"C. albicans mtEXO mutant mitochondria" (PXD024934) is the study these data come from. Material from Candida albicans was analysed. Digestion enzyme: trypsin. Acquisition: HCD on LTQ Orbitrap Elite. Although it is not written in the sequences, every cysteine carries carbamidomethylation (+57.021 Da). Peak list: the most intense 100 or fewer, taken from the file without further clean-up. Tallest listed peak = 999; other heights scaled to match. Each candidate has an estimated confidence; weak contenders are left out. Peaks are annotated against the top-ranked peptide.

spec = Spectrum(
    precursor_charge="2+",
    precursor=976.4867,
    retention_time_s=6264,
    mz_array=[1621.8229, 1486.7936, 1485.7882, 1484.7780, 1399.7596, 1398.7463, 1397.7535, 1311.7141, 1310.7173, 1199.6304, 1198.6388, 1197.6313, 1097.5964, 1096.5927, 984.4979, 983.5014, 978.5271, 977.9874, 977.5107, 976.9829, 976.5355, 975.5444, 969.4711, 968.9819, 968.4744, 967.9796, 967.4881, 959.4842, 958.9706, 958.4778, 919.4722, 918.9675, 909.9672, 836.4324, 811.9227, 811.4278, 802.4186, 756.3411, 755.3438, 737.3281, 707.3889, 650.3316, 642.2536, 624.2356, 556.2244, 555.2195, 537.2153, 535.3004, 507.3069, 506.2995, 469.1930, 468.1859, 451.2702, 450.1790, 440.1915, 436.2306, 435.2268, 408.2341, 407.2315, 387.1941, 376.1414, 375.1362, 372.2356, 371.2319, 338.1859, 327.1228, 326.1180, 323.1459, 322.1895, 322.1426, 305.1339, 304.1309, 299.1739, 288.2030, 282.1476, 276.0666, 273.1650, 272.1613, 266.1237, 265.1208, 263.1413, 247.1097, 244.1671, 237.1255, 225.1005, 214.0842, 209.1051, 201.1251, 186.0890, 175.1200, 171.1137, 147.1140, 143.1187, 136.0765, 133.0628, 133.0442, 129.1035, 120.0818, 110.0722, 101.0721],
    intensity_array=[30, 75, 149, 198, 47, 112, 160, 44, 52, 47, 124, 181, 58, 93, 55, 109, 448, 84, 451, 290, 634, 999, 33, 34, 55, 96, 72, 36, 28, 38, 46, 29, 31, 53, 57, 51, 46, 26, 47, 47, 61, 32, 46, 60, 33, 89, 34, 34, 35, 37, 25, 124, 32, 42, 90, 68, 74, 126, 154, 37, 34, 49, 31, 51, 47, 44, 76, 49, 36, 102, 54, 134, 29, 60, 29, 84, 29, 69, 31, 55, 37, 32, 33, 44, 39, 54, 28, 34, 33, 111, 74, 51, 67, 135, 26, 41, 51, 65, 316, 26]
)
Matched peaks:
- y1, 175.1200
- y2, 338.1859
- y3, 451.2702
- y5, 707.3889
- y6, 836.4324
- y7, 983.5014
- y8, 1096.5927
- y9, 1197.6313
- y10, 1310.7173
- y11, 1397.7535
- y12, 1484.7780
- y13, 1621.8229
- y13^2, 811.4278
- y16^2, 918.9675
- b5, 468.1859
- b6, 555.2195
- b7, 642.2536
- b8, 755.3438
- y13-H2O^2, 802.4186
- y16-H2O^2, 909.9672
- b5-H2O, 450.1790
- b6-H2O, 537.2153
- b7-H2O, 624.2356
- b8-H2O, 737.3281
- a5, 440.1915
- precursor-H2O^2, 967.4881
- precursor-NH3^2, 967.9796
- SI internal, 201.1251
- HS internal, 225.1005
- imm(Q), 101.0721
- imm(H), 110.0722
- imm(F), 120.0818
- imm(Y), 136.0765
- b5+i, 469.1930
- b6+i, 556.2244
- b8+i, 756.3411
- y13^2+i, 811.9227
- y16^2+i, 919.4722
- precursor-NH3^2+i, 968.4744
- precursor-NH3^2+2i, 968.9819
- y7+i, 984.4979
- y8+i, 1097.5964
- y9+i, 1198.6388
- y10+i, 1311.7141
- y11+i, 1398.7463
- y11+2i, 1399.7596
- y12+i, 1485.7882
- y12+2i, 1486.7936
Proposed peptide: DGGTHSSITLFEQQLYR
How sure: 99%
PTMs: none
Bond coverage: 13 of 16
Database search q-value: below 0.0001
Protein's organism: Candida albicans
Observed mass: 1950.959 Da